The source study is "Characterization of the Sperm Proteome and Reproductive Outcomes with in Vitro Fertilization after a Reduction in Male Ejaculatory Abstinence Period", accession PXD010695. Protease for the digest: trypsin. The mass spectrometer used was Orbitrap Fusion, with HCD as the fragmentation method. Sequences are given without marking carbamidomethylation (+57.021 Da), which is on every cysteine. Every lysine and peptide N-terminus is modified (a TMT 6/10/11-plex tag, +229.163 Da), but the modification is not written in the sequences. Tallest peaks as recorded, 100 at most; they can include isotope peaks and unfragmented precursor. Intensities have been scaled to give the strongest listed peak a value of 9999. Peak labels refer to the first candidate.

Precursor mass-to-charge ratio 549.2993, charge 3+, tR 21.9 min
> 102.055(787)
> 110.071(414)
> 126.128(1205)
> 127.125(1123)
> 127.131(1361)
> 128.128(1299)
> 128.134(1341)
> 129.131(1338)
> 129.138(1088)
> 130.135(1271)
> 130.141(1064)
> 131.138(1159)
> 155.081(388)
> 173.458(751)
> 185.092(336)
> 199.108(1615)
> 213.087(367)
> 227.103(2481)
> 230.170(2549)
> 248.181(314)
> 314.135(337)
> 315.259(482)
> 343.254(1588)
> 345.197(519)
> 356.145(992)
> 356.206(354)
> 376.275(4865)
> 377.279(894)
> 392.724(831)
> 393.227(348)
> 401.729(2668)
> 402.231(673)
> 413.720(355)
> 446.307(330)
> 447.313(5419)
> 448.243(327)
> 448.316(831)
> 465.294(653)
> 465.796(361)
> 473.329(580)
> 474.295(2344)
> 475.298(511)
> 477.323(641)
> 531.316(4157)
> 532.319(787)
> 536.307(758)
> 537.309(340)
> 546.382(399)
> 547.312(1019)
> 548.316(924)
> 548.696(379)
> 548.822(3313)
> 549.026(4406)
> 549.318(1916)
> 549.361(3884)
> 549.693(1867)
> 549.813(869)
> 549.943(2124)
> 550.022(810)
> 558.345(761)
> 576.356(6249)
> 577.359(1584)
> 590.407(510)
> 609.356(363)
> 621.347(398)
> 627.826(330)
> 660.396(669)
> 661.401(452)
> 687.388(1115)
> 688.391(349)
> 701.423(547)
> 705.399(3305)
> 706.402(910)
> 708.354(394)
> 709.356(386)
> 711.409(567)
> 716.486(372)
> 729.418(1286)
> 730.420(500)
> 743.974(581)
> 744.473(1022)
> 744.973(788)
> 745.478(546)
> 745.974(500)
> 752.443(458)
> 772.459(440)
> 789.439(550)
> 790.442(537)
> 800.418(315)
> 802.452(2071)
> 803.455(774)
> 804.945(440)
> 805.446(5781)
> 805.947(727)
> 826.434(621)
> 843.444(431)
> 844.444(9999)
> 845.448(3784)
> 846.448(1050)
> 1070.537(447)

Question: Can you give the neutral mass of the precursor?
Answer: 1644.876 Da, from (m/z − 1.00728) × 3.

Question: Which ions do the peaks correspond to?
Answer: 844.444: b6, 576.356: y3, 447.313: y2, 376.275: y1, 531.316: b3, 845.448: b6 isotope, 705.399: y4, 401.729: y5 2+, 230.170: intact tag, 227.103: internal PE, 474.295: b2, 802.452: y5, 199.108: internal PT, 343.254: b1, 577.359: y3 isotope, 127.131: reporter, 128.134: reporter, 129.131: reporter, 128.128: reporter, 729.418: b5, 130.135: reporter, 126.128: reporter, 131.138: reporter, 127.125: reporter, 687.388: y4-H2O, 129.138: reporter, 130.141: reporter, 846.448: b6 2nd isotope, 356.145: internal PEE, 706.402: y4 isotope, 377.279: y1 isotope, 392.724: y5-H2O 2+, 448.316: y2 isotope, 102.055: E immonium, 532.319: b3 isotope, 803.455: y5 isotope, 558.345: y3-H2O, 402.231: y5 2+ isotope, 826.434: b6-H2O, 711.409: b5-H2O, 701.423: a5, 475.298: b2 isotope, 730.420: b5 isotope, 315.259: a1, 1070.537: b8, 155.081: internal GP, 213.087: internal DP, 688.391: y4-H2O isotope, 393.227: y5-H2O 2+ isotope, 314.135: internal PTD, 185.092: internal DP-CO

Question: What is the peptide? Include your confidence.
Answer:
#1 LMGPTDPEEAK | almost certain, 99%

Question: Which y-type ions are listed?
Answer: y1, y2, y3, y4 and y5.